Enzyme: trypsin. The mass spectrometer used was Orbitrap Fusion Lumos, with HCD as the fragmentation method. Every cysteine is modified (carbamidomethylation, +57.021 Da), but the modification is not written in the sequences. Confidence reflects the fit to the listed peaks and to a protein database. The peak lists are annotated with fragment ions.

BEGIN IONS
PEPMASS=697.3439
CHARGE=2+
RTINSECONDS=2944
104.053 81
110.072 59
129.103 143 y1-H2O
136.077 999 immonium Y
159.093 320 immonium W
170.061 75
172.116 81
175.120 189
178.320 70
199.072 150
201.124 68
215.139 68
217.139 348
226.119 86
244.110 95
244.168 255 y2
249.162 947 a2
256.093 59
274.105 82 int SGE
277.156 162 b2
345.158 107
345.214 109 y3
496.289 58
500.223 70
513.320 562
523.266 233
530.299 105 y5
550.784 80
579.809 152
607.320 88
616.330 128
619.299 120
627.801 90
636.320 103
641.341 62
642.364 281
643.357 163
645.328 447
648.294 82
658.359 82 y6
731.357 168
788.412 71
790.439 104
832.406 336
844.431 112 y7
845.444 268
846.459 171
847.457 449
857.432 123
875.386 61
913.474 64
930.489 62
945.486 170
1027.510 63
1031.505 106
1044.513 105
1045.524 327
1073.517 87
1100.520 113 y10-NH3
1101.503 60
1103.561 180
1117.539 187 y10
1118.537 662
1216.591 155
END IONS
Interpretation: YLSGEWQNATPK
Estimated confidence: 0.99
PTMs: none
Formula: C63H92N16O20
Calculated monoisotopic mass: 1392.6674 Da
Mass error: +4.2 ppm
Bond coverage: 6 of 11
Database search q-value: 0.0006
Measured neutral mass: 1392.673 Da